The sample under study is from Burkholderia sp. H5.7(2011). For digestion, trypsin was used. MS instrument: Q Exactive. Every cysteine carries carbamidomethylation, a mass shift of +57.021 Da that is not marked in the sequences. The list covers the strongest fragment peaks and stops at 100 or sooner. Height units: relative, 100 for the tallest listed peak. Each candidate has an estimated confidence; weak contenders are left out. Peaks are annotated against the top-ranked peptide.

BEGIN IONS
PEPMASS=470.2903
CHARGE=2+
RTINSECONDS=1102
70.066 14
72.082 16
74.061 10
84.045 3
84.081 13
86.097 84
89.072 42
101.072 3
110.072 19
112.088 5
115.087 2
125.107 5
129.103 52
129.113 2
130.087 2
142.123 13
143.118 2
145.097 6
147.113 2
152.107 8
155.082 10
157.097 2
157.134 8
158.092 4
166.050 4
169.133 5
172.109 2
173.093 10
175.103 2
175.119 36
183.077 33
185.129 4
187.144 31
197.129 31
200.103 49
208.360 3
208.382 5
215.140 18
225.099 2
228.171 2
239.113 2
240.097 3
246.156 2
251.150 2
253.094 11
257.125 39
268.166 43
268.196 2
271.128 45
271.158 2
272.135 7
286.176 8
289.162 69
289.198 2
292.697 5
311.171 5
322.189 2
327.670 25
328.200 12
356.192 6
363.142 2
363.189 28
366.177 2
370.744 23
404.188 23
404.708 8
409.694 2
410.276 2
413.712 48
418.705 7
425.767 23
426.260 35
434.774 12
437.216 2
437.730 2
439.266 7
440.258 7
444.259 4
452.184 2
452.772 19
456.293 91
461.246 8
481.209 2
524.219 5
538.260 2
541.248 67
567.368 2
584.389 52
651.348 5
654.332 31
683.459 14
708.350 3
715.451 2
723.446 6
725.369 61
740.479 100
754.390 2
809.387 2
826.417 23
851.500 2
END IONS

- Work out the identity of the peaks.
  175.119 is y1, 246.156 is y2, 456.293 is y4, 584.389 is y5, 292.697 is y5 2+, 683.459 is y6, 740.479 is y7, 370.744 is y7 2+, 434.774 is y8 2+, 200.103 is b2, 257.125 is b3, 356.192 is b4, 158.092 is y1-NH3, 439.266 is y4-NH3, 567.368 is y5-NH3, 723.446 is y7-NH3, 426.260 is y8-NH3 2+, 183.077 is b2-NH3, 239.113 is b3-H2O, 240.097 is b3-NH3, 172.109 is a2, 328.200 is a4, 129.103 is internal GV-CO, 157.097 is internal GV, 157.134 is internal LA-CO, 185.129 is internal LA, 228.171 is internal VK, 410.276 is internal KPLA, 70.066 is imm P, 72.082 is imm V, 84.045 is imm Q-NH3, 84.081 is imm K-NH3, 86.097 is imm L/I, 101.072 is imm Q, 112.088 is imm R-NH3, 129.113 is imm R

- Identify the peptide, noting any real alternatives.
  AQGVKPLAR, high